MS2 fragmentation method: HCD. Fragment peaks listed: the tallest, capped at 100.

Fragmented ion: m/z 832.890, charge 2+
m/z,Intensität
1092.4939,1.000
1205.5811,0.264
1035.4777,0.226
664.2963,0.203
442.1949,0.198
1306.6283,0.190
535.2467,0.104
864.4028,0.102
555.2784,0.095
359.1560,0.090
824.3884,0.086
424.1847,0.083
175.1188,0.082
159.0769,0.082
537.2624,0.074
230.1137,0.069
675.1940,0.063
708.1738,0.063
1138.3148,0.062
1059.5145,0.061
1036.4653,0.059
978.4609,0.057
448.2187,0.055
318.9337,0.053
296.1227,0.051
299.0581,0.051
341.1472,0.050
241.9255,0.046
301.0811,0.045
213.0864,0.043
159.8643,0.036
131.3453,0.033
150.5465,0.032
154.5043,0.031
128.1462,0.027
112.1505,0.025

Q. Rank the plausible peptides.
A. TGAETLGGNTVESTGDR
Reliability: high, 99%

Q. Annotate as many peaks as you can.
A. 1092.4939 [y(11)], 1205.5811 [y(12)], 1035.4777 [y(10)], 664.2963 [y(6)], 442.1949 [b(5)-18], 1306.6283 [y(13)], 535.2467 [y(5)], 864.4028 [y(8)], 555.2784 [b(6)-18], 359.1560 [b(4)], 824.3884 [prec-17^2], 175.1188 [y(1)], 159.0769 [b(2)], 230.1137 [b(3)], 978.4609 [y(9)], 448.2187 [y(4)], 341.1472 [b(4)-18]

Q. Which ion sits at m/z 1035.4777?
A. The ion y(10) gives the peak at m/z 1035.4777; it corresponds to the last 10 residues (GNTVESTGDR), charge 1+.

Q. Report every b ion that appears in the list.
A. b2, b3 and b4.